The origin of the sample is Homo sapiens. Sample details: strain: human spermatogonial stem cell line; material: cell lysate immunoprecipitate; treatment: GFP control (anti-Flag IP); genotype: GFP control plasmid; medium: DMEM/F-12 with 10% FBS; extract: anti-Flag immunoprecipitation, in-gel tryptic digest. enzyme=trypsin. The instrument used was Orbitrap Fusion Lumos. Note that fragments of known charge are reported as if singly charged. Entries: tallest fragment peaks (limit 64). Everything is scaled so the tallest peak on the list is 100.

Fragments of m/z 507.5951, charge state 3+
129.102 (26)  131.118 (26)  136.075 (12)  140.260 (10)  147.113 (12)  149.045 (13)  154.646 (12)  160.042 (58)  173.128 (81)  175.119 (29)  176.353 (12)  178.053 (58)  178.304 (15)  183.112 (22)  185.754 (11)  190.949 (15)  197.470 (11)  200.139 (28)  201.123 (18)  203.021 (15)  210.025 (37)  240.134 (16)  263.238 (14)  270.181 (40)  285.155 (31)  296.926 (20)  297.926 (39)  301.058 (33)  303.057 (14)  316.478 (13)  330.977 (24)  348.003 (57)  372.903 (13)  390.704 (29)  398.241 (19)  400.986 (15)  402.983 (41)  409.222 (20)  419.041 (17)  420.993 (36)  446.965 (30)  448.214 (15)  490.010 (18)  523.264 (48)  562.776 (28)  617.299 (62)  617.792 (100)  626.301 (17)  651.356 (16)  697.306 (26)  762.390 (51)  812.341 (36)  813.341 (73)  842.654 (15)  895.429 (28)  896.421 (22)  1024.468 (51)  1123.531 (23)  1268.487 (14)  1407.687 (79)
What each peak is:
- 175.119: y1 +R
- 409.222: y3 +SF
- 523.264: y4 +N
- 651.356: y5 +K
- 390.704: y6++ +E
- 895.429: y7 +D
- 448.214: y7++
- 1024.468: y8 +E
- 1123.531: y9 +V
- 626.301: y10++ +Q
- 1407.687: y11 +K(fo)
- 270.181: b2 +LK(fo)
- 398.241: b3 +Q
- 762.390: y6-H2O
- 617.299: y10-H2O++
- 617.792: y10-NH3++
Assignment: LK(fo)QVEDEKNSFR, 0.80 / (fo)-LKQVEDEKNSFR, 0.10
Source protein: Myosin-9 (MYH9, P35579)
Protein's organism: Homo sapiens